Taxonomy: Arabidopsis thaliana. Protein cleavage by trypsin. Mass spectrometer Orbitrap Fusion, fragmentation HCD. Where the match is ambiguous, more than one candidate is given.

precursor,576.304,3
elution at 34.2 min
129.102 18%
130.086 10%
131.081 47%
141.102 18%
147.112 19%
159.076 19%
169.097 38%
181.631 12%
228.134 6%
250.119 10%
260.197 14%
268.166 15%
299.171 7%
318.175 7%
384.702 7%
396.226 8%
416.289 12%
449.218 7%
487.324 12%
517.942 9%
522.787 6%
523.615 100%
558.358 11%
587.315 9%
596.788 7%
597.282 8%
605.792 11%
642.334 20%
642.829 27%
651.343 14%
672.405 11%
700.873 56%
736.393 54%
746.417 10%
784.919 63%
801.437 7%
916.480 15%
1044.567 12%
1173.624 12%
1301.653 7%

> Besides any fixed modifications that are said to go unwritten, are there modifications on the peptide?
Negative.

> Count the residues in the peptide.
The peptide has 17 residues.

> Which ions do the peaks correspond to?
- 129.102: y1-H2O
- 130.086: y1-NH3
- 131.081: a2
- 141.102: int AP-CO
- 147.112: y1
- 159.076: b2
- 169.097: int AP
- 228.134: a3
- 260.197: y2
- 268.166: int PAV
- 299.171: int AVQ
- 396.226: int PAVQ
- 416.289: y4
- 487.324: y5
- 522.787: y10++
- 523.615: y15+++
- 558.358: y6
- 587.315: y11++
- 642.334: y12-H2O++
- 642.829: y12-NH3++
- 651.343: y12++
- 672.405: y7
- 700.873: y13++
- 736.393: y14++
- 784.919: y15++
- 801.437: y8
- 916.480: y9
- 1044.567: y10
- 1173.624: y11
- 1301.653: y12

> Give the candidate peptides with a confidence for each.
SAPAVQEKDENAAGVIK
Certainty: 99%